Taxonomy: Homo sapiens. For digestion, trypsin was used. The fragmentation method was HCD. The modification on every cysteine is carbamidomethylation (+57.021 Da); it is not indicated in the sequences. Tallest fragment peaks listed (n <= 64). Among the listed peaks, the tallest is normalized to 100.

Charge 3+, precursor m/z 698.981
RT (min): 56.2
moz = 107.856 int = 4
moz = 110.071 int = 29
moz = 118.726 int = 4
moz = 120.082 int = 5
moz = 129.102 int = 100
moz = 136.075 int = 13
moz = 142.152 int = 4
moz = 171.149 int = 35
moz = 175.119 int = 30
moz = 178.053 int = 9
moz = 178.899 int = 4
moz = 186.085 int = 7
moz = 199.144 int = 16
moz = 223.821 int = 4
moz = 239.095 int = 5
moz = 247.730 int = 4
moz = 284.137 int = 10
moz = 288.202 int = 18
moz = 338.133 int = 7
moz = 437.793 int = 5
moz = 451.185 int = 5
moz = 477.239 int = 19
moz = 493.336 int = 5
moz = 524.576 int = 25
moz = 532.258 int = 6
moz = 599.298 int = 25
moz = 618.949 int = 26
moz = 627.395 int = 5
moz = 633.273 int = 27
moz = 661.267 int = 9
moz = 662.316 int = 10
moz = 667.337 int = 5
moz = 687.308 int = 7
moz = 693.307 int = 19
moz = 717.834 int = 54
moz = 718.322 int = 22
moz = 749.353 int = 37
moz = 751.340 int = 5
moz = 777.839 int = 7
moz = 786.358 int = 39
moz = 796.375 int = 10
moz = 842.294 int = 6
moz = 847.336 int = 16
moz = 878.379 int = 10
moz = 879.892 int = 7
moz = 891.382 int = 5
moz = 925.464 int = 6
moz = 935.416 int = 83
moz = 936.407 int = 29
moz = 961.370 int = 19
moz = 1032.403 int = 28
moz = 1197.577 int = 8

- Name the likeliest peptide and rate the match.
  1. [Gln->pyro-Glu]-QEPWHGENAKGESGQSTNR (99%)

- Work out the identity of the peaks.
  110.071 immonium H, 175.119 y1, 186.085 int. NA, 284.137 int. PW, 338.133 b3, 477.239 y4, 532.258 y10²⁺, 618.949 y17³⁺, 633.273 a5, 661.267 b5, 662.316 y6, 693.307 precursor-NH3³⁺, 717.834 y14²⁺, 749.353 y7, 777.839 y15-NH3²⁺, 786.358 y15²⁺, 847.336 b7, 878.379 y8, 935.416 y9, 961.370 b8, 1032.403 b9